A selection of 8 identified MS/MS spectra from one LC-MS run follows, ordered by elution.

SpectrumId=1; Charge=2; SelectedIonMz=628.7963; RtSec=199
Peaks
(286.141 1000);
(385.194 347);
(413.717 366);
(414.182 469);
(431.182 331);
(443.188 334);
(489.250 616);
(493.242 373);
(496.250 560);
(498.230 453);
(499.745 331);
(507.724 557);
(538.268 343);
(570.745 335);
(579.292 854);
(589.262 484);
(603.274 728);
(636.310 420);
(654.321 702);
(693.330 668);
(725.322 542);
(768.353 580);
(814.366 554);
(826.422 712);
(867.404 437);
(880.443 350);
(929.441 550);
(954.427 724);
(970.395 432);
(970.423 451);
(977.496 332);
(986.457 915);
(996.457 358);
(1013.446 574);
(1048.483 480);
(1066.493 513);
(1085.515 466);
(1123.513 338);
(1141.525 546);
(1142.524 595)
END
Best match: GAAAGPAGTGGSGTAGP
Confidence: very likely, 90%
Ion assignments: y13+ (986.457), y8+ (603.274), b9+ (654.321), b10-H2O+ (693.330), b16+ 13C (1142.524), b11+ (768.353), b14+ (1013.446), b7+ (496.250), y11-H2O+ (814.366), y12+ (929.441), b16+ (1141.525), b15-H2O+ (1066.493), b9-H2O+ (636.310), b16-H2O+ (1123.513)

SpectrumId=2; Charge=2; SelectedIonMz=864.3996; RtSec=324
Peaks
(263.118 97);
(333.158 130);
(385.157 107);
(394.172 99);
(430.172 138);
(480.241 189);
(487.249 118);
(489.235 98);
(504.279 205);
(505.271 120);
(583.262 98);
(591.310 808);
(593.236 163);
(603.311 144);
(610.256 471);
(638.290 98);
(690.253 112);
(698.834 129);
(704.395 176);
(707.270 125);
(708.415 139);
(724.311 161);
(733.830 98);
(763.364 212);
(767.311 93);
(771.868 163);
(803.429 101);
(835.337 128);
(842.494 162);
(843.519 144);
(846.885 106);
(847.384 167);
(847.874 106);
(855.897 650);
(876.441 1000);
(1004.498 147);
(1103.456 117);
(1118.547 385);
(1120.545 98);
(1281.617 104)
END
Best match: GQFNYNQGDISANTAK
Confidence: near certain, 99%
Ion assignments: y9+ (876.441), y6+ (591.310), prec-NH3++ (855.897), b5+ (610.256), y11+ (1118.547), y14-NH3++ (763.364), y5+ (504.279), y7+ (704.395), b5-NH3+ (593.236), y14++ (771.868), b6+ (724.311), y10+ (1004.498), b4-NH3+ (430.172), b3+ (333.158), b7-NH3+ (835.337), b6-NH3+ (707.270), y5-NH3+ (487.249), y12+ (1281.617)

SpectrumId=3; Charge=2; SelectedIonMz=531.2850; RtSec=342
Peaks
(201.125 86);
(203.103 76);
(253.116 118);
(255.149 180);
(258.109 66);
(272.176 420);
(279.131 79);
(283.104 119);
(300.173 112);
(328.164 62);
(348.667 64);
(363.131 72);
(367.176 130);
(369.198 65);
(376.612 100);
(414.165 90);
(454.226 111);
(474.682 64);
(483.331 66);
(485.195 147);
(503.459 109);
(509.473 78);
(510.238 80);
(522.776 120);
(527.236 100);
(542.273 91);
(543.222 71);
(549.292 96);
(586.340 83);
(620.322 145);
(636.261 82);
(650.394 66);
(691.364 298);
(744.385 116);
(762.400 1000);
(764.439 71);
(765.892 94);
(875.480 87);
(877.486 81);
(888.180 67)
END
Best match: WIAAADSSIK
Confidence: near certain, 99%
Ion assignments: y8+ (762.400), a2+ (272.176), y7+ (691.364), y6+ (620.322), prec-NH3++ (522.776), y8-H2O+ (744.385), b2+ (300.173), y5+ (549.292), y9+ (875.480), internal SI (201.125), internal AAD (258.109)

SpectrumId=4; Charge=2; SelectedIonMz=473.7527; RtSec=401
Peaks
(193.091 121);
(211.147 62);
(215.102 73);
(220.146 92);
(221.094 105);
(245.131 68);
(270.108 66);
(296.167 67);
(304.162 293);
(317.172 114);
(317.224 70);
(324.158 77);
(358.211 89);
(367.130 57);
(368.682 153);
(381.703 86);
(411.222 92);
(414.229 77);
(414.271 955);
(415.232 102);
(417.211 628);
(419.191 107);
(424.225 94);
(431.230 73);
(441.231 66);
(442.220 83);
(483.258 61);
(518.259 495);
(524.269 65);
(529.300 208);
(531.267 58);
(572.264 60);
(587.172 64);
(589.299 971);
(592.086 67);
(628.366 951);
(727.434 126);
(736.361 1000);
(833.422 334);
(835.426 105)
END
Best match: LPFAVDER
Confidence: near certain, 99%
Ion assignments: y6+ (736.361), y5+ (589.299), y7++ (417.211), y4+ (518.259), y7+ (833.422), y2+ (304.162), y6++ (368.682), y3+ (419.191), b3+ (358.211), internal VD (215.102), internal PF (245.131), b2+ (211.147), y5-NH3+ (572.264)

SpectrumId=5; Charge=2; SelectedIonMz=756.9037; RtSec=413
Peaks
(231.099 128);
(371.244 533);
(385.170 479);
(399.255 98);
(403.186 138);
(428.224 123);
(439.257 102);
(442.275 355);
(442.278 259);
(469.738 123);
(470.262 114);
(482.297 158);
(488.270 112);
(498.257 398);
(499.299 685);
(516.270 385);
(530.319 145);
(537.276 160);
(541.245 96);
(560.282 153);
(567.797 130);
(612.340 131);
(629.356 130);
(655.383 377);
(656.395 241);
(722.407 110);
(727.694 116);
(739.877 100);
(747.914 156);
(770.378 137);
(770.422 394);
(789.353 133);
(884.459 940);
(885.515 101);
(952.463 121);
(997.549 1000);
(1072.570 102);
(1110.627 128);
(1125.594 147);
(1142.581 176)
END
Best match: ATETLLNDGVGAPVR
Confidence: near certain, 99%
Ion assignments: y10+ (997.549), y9+ (884.459), y5+ (499.299), y3+ (371.244), b4-H2O+ (385.170), b5-H2O+ (498.257), y8+ (770.422), b5+ (516.270), y7+ (655.383), y4+ (442.278), b12+ (1142.581), prec-H2O++ (747.914), b4+ (403.186), b6+ (629.356), internal TE (231.099), y11+ (1110.627)

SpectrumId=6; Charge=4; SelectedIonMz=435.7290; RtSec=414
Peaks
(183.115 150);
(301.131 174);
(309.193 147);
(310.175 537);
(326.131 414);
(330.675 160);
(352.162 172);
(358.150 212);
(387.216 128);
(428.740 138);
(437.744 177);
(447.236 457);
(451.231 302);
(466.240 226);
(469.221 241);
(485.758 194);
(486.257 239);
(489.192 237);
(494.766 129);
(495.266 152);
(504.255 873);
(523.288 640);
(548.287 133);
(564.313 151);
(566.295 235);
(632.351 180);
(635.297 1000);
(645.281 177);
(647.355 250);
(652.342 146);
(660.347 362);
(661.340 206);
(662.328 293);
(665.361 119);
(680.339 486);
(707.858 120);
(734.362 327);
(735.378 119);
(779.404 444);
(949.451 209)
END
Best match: QVVVDHITNVMGHYK
Confidence: very likely, 90%
Ion assignments: y5+ (635.297), y4+ (504.255), b5-H2O+ (523.288), y2+ (310.175), y3+ (447.236), b6-H2O+ (660.347), y6+ (734.362), internal VVDH (451.231), internal MGHY (489.192), internal HITN (466.240), internal GHY (358.150), y8+ (949.451), b6-NH3+ (661.340), b8-H2O++ (437.744), internal HY (301.131), internal VDH (352.162), b6-H2O++ (330.675), b9-H2O++ 13C (495.266), b3-H2O+ (309.193), b9-H2O++ (494.766), b7-H2O++ (387.216)

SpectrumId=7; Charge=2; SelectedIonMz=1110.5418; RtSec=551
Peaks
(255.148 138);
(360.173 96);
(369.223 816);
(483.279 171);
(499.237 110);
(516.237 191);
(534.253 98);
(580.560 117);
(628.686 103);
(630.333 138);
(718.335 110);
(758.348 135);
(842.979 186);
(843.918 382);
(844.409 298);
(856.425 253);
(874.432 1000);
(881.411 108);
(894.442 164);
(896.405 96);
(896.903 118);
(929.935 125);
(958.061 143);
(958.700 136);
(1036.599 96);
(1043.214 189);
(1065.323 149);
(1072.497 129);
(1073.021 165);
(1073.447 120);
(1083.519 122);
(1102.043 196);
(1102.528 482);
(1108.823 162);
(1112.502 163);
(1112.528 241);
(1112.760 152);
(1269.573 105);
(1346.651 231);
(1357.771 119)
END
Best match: IGFDTPSGVPDNNLYFNPPR
Confidence: very likely, 90%
Ion assignments: b9+ (874.432), y3+ (369.223), y15++ (843.918), b9-H2O+ (856.425), y11+ (1346.651), prec-NH3++ (1102.043), b5-H2O+ (516.237), y16++ (894.442), y2-NH3+ (255.148), y5+ (630.333), b7+ (718.335), b5+ (534.253)

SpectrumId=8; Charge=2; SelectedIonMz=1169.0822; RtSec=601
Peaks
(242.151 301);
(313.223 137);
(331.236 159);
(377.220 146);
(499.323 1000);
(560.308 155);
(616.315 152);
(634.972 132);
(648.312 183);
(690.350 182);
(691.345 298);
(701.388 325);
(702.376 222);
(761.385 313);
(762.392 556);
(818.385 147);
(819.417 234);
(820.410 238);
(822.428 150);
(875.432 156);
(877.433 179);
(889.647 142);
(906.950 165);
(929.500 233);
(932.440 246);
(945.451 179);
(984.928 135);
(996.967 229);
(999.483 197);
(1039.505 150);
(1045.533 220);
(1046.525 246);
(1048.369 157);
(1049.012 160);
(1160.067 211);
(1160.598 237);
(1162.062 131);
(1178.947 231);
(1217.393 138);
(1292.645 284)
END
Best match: GLAVADYAGGGIDTFDISDPAAIK
Confidence: very likely, 90%
Ion assignments: y5+ (499.323), y7+ (701.388), b8+ (761.385), b3+ (242.151), y12+ (1292.645), b11+ (932.440), y11-NH3+ (1160.598), y9+ (929.500), b12+ (1045.533), b7+ (690.350), y3+ (331.236), b10+ (875.432), y21-H2O++ (1039.505), y3-H2O+ (313.223)

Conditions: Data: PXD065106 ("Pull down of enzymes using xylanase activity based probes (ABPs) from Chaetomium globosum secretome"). The analysed material came from Chaetomium globosum. Conditions of this sample: material: secretome; medium: Mandels medium with 10 g/L arabinoxylan; extract: streptavidin bead pull-down, tryptic digest. The peptides come from proteins digested with trypsin. Data were collected on timsTOF HT.